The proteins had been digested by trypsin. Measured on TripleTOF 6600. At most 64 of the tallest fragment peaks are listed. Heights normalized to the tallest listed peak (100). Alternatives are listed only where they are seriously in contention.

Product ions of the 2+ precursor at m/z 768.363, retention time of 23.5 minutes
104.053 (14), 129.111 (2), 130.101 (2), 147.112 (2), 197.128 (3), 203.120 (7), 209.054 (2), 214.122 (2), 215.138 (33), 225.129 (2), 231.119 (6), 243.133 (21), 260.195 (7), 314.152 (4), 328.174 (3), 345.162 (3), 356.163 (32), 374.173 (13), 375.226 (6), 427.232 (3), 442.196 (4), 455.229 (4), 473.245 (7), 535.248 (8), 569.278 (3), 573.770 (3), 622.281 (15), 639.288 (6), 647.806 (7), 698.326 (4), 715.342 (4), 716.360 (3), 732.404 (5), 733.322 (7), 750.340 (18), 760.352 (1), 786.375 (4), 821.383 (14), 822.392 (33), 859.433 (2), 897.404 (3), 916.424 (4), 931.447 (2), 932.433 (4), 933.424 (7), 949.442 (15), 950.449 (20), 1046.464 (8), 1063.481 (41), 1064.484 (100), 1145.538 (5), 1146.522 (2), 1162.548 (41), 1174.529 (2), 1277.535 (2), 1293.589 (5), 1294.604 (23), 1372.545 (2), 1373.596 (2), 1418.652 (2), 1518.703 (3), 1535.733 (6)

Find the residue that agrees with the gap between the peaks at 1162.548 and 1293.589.
The interval measures 131.041 and matches methionine (M), residue mass 131.040.

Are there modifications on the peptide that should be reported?
The answer is yes: carbamidomethylation on C10.

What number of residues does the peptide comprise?
Number of residues: 13.

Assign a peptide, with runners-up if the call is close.
EIMVNQAQSC(+57.02)DLK
Confidence in the match: 99%

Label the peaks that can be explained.
M immonium 104.05; y1 147.11; a2 215.14; b2 243.13; y2 260.20; b3-H2O 356.16; b3 374.17; y3 375.23; b4-H2O 455.23; b4 473.25; y4 535.25; b5-H2O 569.28; y5 622.28; b6-NH3 698.33; b6 715.34; y6-NH3 733.32; y6 750.34; b7 786.38; y7 821.38; b8-NH3 897.40; y8 949.44; y9-NH3 1046.46; y9 1063.48; y10-NH3 1145.54; y10 1162.55; y11 1293.59

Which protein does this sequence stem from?
40S ribosomal protein like (CEY00_Acc27350, A0A2R6PK82), residues 166 to 178 (not unique: other genes encoding it, 2).

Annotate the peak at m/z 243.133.
The ion b2 gives the peak at m/z 243.133; it corresponds to the first 2 residues (EI), charge 1+.

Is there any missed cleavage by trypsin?
No missed cleavages.